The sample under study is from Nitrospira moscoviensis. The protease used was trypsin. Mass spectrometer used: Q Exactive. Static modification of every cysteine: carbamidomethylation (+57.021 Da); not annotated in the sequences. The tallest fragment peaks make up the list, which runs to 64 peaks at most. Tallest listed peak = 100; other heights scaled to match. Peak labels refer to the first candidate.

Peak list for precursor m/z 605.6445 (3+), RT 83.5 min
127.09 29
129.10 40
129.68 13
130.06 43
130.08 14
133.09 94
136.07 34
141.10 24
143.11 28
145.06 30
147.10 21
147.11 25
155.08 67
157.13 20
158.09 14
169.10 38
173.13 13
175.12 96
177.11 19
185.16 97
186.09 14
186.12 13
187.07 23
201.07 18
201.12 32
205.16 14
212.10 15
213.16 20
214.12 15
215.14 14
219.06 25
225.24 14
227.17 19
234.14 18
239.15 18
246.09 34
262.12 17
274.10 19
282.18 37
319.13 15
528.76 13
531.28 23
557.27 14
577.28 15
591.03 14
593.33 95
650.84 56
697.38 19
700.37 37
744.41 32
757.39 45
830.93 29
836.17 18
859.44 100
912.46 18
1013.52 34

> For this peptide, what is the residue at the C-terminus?
Arginine, R.

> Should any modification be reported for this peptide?
No modification to report.

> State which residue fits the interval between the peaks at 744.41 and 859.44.
Gap 115.03: aspartate (D), residue mass 115.03.

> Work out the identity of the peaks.
175.12 [y1 +R] | 744.41 [y6] | 859.44 [y7 +D] | 593.33 [y10++ +LGR] | 650.84 [y11++ +D] | 700.37 [y12++ +V] | 757.39 [y13++ +N] | 830.93 [y14++ +F] | 155.08 [b2 +PG] | 158.09 [y1-NH3] | 127.09 [a2]

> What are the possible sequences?
PGFNVDLGRDHTLFAR (99%)

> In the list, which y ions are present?
y1, y6, y7, y10, y11, y12, y13 and y14.

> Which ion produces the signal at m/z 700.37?
That peak, m/z 700.37, is y12++: the last 12 residues (VDLGRDHTLFAR), charge 2+.

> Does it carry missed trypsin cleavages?
The missed-cleavage count is 1, with no cut after R9.

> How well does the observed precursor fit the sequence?
The deviation from the calculated m/z of 605.6481 is -5.9 ppm.